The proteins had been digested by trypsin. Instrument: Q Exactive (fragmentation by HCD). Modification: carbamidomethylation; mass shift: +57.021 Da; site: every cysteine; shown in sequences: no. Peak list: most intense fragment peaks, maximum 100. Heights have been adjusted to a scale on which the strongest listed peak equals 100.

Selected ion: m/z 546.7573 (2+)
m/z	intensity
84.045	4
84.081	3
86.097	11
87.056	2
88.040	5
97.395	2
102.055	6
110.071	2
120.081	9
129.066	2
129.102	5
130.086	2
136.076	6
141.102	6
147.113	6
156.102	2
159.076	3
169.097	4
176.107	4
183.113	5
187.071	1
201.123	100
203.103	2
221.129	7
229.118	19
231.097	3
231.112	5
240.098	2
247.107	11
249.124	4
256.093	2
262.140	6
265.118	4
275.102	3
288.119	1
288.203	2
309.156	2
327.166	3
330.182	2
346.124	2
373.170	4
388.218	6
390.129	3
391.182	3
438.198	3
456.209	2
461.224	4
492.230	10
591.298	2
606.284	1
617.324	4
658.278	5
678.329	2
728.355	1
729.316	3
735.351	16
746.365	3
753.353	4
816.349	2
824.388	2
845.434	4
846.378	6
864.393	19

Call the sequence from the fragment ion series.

Precursor m/z = 546.7573, charge = 2+, neutral mass = 1091.500 Da.

y ions in order from the C-terminus, measured from water plus a proton (19.018):
y1 147.113: +128.095 = K
y2 262.140: +115.027 = D
y3 391.182: +129.042 = E
y4 492.230: +101.048 = T
y5 591.298: +99.068 = V
y6 678.329: +87.031 = S
y7 735.351: +57.022 = G
y8 864.393: +129.042 = E
MH+ exceeds the last y ion by 228.11, corresponding to tentatively D + L/I, or E + V, order unknown

What the steps support is [gap 228.11]EGSVTEDK; they leave the rest open.

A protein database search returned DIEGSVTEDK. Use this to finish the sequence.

DI accounts for the 228.11 gap (calc. 228.111).
Its calculated mass is 1091.498 Da, and the precursor gives 1091.500.

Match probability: 99%
Peak annotations: y1 (147.113), y2 (262.140), y3 (391.182), y4 (492.230), y5 (591.298), y6 (678.329), y7 (735.351), y8 (864.393), b2 (229.118), y1-H2O (129.102), y1-NH3 (130.086), y3-H2O (373.170), y8-H2O (846.378), a1 (88.040), a2 (201.123), int EG-CO (159.076), int EG (187.071), int TE-CO (203.103), int TE (231.097), int TED (346.124), immonium E-H2O (84.045), immonium K-NH3 (84.081), immonium L/I (86.097), immonium E (102.055)
Probable second peptide in the scan: FTVETQPSGK (2+), giving b2 (249.124), y4 (388.218), y6 (617.324), y7 (746.365), y8 (845.434)